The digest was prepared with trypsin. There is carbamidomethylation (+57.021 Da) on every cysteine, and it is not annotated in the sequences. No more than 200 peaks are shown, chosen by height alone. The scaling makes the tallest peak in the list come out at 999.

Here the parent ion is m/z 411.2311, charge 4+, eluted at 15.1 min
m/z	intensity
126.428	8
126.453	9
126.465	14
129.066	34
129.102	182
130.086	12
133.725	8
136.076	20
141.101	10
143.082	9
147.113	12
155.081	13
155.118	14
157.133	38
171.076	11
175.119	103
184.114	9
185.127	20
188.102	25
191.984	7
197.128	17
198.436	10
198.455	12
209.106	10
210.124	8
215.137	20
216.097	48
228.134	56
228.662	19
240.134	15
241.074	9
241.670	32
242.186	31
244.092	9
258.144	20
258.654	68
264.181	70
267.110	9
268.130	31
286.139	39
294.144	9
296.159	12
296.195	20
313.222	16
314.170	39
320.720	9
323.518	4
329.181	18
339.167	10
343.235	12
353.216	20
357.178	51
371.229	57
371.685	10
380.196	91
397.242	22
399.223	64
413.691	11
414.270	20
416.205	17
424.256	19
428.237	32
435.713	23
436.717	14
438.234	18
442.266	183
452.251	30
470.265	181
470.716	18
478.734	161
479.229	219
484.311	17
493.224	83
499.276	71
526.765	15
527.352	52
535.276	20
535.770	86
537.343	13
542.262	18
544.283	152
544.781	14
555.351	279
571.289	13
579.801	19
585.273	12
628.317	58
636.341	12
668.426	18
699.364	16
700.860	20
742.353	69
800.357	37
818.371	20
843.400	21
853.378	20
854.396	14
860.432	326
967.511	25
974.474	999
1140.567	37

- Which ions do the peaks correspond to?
  m/z 175.119: y1 +R
m/z 258.654: y4^2 +ANR
m/z 380.196: y6^2 +NE
m/z 860.432: y7 +T
m/z 974.474: y8 +N
m/z 544.283: y9^2 +I
m/z 579.801: y10^2 +A
m/z 636.341: y11^2 +I
m/z 700.860: y12^2 +E
m/z 242.186: b2 +IK
m/z 371.229: b3 +E
m/z 484.311: b4 +I
m/z 555.351: b5 +A
m/z 668.426: b6 +I
m/z 442.266: b8^2 +NT
m/z 428.237: y3-NH3
m/z 499.276: y4-NH3
m/z 628.317: y5-NH3
m/z 314.170: y5-H2O^2
m/z 742.353: y6-NH3
m/z 371.685: y6-NH3^2
m/z 843.400: y7-NH3
m/z 478.734: y8-H2O^2
m/z 479.229: y8-NH3^2
m/z 535.276: y9-H2O^2
m/z 535.770: y9-NH3^2
m/z 571.289: y10-NH3^2
m/z 353.216: b3-H2O
m/z 537.343: b5-H2O
m/z 343.235: a3
m/z 527.352: a5
m/z 157.133: int(IA-CO)
m/z 185.127: int(IA)
m/z 188.102: int(NT-CO)
m/z 216.097: int(NT)
m/z 228.134: int(IN)
m/z 240.134: int(KE-H2O)
m/z 244.092: int(NE)
m/z 258.144: int(KE)
m/z 329.181: int(INT)
m/z 544.781: y9^2 M+1

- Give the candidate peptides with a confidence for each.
  IKEIAINTNEANRR
ID confidence: secure

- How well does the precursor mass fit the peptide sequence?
  Expected m/z 411.2312; deviation -0.3 ppm.

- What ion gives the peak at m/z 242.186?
  The identity of the m/z 242.186 peak is b2: the first 2 residues (IK), charge 1+.